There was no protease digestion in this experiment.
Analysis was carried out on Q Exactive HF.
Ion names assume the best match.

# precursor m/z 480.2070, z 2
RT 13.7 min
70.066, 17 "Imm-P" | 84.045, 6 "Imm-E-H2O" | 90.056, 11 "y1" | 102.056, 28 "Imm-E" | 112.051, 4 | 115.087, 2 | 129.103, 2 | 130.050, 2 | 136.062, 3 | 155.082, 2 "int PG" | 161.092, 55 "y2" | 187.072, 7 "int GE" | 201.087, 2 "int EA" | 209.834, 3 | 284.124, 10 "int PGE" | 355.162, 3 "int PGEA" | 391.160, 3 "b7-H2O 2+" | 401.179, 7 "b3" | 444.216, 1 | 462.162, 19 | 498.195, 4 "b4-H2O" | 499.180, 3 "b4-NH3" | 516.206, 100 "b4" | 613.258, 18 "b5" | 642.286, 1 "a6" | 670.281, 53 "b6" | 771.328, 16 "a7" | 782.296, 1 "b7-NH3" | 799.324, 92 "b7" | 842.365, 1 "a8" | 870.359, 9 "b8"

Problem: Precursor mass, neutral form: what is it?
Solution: Result 958.399 Da; calc: (m/z − 1.00728) × 2.

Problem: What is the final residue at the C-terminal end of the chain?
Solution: Alanine (A).

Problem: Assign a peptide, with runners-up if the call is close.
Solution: REDDPGEAA, confident

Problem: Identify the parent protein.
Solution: Nuclear pore complex protein Nup107 (NUP107, P57740), residues 142 to 150.